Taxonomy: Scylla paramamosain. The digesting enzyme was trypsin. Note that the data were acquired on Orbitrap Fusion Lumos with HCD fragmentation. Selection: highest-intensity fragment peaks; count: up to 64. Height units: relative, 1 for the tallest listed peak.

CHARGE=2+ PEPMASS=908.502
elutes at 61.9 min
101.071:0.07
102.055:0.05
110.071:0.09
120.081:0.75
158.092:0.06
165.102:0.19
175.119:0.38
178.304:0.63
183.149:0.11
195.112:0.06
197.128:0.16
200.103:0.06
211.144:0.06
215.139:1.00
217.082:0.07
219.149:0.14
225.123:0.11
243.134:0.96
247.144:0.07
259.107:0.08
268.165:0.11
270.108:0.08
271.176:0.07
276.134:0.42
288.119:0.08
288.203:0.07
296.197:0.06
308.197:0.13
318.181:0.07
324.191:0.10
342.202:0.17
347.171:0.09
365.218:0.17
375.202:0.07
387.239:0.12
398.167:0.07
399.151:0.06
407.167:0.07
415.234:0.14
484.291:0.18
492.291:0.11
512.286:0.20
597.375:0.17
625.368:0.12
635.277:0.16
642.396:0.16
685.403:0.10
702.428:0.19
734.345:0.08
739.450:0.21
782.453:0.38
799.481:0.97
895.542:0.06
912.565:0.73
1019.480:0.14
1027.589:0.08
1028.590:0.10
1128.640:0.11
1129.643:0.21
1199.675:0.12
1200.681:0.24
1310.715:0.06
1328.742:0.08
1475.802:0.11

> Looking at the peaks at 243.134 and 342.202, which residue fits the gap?
The peaks are 99.068 apart, matching valine (V) with residue mass 99.068.

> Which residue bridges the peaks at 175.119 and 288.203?
Spacing 113.084 -> leucine or isoleucine (L/I), residue mass 113.084.

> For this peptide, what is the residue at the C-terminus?
Arginine (R)

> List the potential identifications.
{"ELVFQATDIPPLGFLR": "99%"}

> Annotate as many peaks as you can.
101.07 → Q immonium
102.06 → a1
120.08 → F immonium
158.09 → y1-NH3
175.12 → y1
183.15 → int(IP-CO)
195.11 → int(PP)
200.10 → int(QA)
211.14 → int(IP)
215.14 → a2
217.08 → int(TD)
219.15 → int(VF-CO)
225.12 → b2-H2O
243.13 → b2
247.14 → int(VF)
268.17 → int(PLG)
270.11 → int(ATD-H2O)
271.18 → y2-NH3
276.13 → int(FQ)
288.12 → int(ATD)
288.20 → y2
308.20 → int(IPP)
318.18 → int(LGF)
324.19 → b3-H2O
342.20 → b3
347.17 → int(FQA)
365.22 → int(PPLG)
375.20 → int(VFQ)
415.23 → int(PLGF)
492.29 → y4
512.29 → int(PPLGF)
625.37 → int(PPLGFL)
685.40 → y6-NH3
702.43 → y6
782.45 → y7-NH3
799.48 → y7
895.54 → y8-NH3
912.57 → y8
1027.59 → y9
1128.64 → y10
1199.68 → y11
1310.72 → y12-NH3

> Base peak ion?
What appears at m/z 215.139 is a2, namely the first 2 residues (EL), charge 1+, minus CO.

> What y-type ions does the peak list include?
y1, y2, y4, y6, y7, y8, y9, y10 and y11.

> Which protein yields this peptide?
Alpha-mannosidase (O3P69_014505, A0AAW0TCB6), residues 545 to 560.